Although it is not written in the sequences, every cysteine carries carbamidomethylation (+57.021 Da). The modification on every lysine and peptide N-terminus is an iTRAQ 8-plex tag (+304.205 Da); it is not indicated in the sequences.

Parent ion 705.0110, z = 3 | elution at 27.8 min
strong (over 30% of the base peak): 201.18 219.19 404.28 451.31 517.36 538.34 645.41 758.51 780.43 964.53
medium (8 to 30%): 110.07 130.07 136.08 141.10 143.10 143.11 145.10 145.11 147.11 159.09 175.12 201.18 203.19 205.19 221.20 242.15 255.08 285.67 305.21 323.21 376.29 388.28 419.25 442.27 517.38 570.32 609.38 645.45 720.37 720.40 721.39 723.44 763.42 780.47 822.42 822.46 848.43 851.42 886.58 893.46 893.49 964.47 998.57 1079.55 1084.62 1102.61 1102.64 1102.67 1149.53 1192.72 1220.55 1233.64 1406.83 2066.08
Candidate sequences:
1. HQYDWDAATTANFLR [0.99]
Elemental formula: C88[13C]7H137N26[15N]O28 | Monoisotopic mass: 2112.0332 Da | Mass error: -10.4 ppm | Explained intensity: 21% | Bonds covered: 9 of 14 | Measured neutral mass: 2112.011 Da | Order taken from the database: Y3-D4, T10-L14
What each peak is:
175.12: y1
721.39: y6
822.46: y7
893.49: y8
964.53: y9
1079.55: y10
442.27: b1
570.32: b2
285.67: b2++
848.43: b4
1149.53: b6
1220.55: b7
136.08: immonium Y
159.09: immonium W
305.21: intact tag

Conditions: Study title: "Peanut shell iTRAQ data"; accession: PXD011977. Material from Arachis hypogaea was analysed. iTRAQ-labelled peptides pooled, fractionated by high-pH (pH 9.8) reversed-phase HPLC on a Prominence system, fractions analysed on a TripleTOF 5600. Recorded for this sample: run type: fraction series; material: shell; extract: high-pH reversed-phase peptide fraction; itraq channels: mixed treatment conditions. Peptides were produced with trypsin as the protease. Acquisition was done on TripleTOF 5600.